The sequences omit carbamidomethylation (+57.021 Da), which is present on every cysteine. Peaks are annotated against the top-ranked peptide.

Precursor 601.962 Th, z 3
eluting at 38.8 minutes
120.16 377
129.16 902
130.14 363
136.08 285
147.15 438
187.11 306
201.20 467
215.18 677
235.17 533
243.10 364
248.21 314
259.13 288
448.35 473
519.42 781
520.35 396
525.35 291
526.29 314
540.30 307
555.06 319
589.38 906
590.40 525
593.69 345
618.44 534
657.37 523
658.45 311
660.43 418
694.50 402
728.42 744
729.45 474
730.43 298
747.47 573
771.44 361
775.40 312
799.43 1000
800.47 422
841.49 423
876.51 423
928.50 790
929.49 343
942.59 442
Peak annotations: y1 +K at 147.15, y2 +T at 248.21, y4 +SL at 448.35, y5 +A at 519.42, y6 +V at 618.44, y7 +E at 747.47, y8 +E at 876.51, b6 at 657.37, b7 +A at 728.42, b8 +A at 799.43, b9 +E at 928.50, b11(2+) +EE at 593.69, y1-18 at 129.16, b5-17 at 525.35, b8+i at 800.47, b9+i at 929.49
Best candidate: ANERADAAEEEVASLTK (prob. 0.99)
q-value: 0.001
Protein's organism: Exaiptasia diaphana
Precursor neutral mass: 1802.864 Da

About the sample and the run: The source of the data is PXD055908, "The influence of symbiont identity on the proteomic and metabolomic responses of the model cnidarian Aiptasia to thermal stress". The sample was taken from Exaiptasia diaphana. Experimental condition: material: host tissue fraction (symbionts removed). The peptides result from digestion with trypsin. These are HCD spectra acquired on Orbitrap Fusion Lumos. MS2 resolution: low (0.5 m/z tolerance).